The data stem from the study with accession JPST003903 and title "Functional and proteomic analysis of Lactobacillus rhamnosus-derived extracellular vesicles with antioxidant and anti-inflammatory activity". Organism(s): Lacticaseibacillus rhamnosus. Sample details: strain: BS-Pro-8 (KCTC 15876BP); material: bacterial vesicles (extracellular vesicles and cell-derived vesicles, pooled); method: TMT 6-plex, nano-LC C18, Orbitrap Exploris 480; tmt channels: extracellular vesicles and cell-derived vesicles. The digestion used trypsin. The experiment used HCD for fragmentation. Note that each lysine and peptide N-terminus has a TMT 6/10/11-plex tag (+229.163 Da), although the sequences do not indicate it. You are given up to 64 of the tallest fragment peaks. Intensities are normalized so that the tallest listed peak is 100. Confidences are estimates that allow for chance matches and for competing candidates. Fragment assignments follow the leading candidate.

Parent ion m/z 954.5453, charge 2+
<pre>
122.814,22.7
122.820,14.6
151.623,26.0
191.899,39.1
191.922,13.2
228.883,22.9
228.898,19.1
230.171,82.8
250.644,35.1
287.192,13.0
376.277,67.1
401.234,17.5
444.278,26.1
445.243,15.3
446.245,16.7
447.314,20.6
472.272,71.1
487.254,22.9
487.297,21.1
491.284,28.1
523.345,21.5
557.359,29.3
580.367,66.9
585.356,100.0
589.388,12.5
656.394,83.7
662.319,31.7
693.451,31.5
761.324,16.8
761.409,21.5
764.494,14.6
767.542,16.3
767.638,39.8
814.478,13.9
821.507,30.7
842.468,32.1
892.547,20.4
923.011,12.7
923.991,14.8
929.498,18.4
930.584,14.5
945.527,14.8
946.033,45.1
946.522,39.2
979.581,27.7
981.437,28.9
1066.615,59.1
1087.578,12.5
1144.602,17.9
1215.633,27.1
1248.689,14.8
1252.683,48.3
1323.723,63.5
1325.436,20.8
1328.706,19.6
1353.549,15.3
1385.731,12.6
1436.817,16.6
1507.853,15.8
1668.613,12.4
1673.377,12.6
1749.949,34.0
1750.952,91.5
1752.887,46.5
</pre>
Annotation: 230.171 cleaved tag, 287.192 b1, 376.277 y1, 401.234 b2, 444.278 a3, 472.272 b3, 523.345 y2, 557.359 a4, 580.367 y3, 585.356 b4, 656.394 b5, 693.451 y4, 764.494 y5, 814.478 a6, 821.507 y6, 842.468 b6, 892.547 y7, 929.498 b7, 945.527 precursor-H2O 2+, 946.033 precursor-NH3 2+, 979.581 y8, 1066.615 y9, 1087.578 b9, 1144.602 b10, 1215.633 b11, 1252.683 y10, 1323.723 y11, 1328.706 b12, 1385.731 b13, 1436.817 y12, 1507.853 y13
Peptide call: GNAIAWSSAGALGFK, probability 99%
PTMs: only the fixed ones | Precursor error: +4.7 ppm | Cleavages seen: 14 of 14 | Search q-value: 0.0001 | Observed mass: 1907.076 Da | Order taken from the database: none